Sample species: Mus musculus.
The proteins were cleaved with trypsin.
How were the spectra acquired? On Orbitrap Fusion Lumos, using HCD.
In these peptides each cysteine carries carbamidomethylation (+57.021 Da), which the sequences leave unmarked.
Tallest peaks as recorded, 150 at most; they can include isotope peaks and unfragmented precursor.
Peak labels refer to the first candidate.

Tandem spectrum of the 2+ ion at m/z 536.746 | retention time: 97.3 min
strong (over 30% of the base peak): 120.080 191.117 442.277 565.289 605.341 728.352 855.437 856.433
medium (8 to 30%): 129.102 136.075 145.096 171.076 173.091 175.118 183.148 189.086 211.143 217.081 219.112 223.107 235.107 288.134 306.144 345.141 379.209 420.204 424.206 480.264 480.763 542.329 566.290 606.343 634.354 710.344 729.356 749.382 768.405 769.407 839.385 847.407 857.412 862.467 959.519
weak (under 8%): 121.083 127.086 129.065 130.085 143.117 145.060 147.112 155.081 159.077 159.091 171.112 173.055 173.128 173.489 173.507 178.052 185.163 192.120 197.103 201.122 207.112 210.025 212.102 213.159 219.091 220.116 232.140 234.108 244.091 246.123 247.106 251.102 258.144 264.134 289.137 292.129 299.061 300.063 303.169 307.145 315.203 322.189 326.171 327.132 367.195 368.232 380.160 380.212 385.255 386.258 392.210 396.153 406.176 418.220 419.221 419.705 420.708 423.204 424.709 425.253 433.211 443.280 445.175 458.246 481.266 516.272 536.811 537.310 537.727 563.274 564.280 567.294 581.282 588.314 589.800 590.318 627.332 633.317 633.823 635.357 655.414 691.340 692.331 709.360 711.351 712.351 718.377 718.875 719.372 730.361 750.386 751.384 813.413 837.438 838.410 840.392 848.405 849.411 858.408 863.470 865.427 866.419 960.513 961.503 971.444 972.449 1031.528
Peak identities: 120.080 = immonium F | 565.289 = y4 | 728.352 = y5 | 379.209 = y3 | 729.356 = y5+i | 136.075 = immonium Y | 566.290 = y4+i | 217.081 = b2 | 189.086 = a2 | 345.141 = b3 | 839.385 = y6-17 | 380.212 = y3+i | 840.392 = y6-17+i | 159.091 = immonium W | 730.361 = y5+2i | 121.083 = immonium F+i | 972.449 = y7+i | 971.444 = y7 | 322.189 = y2 | 563.274 = YWGR internal | 567.294 = y4+2i | 327.132 = b3-18
Peptide candidates:
1) TDQYWGRF (secure)
Molecular formula: C50H65N13O14
Backbone bonds with an ion: 6 of 7
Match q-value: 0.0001
Taxon: Mus musculus
Neutral mass: 1071.477 Da
Order taken from the database: R7-F8
Probably co-isolated: AFSYYGPLR, charge 2, m/z 537.27; its peaks: 175.118 = y1 | 219.112 = b2 | 306.144 = b3 | 385.255 = y3 | 442.277 = y4 | 605.341 = y5 | 768.405 = y6 | 855.437 = y7